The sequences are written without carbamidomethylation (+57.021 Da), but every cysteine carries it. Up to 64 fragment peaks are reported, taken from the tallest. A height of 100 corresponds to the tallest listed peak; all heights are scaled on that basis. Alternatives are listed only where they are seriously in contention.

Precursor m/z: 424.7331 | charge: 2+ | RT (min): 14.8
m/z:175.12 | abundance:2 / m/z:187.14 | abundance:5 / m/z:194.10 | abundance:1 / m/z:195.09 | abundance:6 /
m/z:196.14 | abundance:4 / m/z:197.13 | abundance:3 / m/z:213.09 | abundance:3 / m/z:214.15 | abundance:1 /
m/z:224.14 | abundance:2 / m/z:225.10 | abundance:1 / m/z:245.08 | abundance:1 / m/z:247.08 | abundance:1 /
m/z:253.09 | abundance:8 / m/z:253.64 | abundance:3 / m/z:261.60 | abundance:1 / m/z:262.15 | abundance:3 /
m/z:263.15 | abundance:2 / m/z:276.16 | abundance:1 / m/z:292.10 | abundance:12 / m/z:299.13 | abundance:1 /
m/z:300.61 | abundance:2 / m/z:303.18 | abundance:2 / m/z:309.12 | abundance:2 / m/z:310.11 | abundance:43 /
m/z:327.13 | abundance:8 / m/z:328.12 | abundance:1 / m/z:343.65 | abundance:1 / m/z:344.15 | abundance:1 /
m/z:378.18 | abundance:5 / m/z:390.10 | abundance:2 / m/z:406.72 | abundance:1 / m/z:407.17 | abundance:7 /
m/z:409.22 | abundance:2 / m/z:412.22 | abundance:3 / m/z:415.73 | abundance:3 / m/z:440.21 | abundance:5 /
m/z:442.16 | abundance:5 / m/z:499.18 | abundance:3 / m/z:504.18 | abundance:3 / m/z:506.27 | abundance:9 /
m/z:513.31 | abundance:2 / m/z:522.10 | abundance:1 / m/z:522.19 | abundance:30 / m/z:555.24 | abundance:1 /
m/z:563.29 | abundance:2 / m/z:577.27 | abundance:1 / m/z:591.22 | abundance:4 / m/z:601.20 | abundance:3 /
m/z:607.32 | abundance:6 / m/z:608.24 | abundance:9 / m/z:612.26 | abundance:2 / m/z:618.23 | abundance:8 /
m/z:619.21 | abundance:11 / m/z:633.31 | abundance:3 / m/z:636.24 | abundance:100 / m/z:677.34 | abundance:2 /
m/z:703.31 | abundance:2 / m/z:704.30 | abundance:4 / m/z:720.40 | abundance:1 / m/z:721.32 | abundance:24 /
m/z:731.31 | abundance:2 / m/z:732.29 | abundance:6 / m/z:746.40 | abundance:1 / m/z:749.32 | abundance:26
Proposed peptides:
1) QLTPAYR [0.85]
Formula: C38H61N11O11; Monoisotopic mass: 847.4552 Da; Explained intensity: 7%; Bonds covered: 5 of 6; Organism: Saccharomyces cerevisiae; Measured neutral mass: 847.452 Da; Termini: one end was not made by the enzyme
Peak annotations: y1 = 175.12, a2 = 214.15, b2-H2O = 224.14, y4++ = 253.64, y3 = 409.22, parent-H2O++ = 415.73, y4 = 506.27, y5 = 607.32, y6 = 720.40

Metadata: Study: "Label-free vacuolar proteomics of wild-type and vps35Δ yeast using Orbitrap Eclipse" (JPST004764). Sample organism: Saccharomyces cerevisiae. Sample conditions: strain: BY4741; material: isolated vacuoles; genotype: wild type; time: stationary phase. The digestion used trypsin. Data were collected with HCD fragmentation on Orbitrap Eclipse.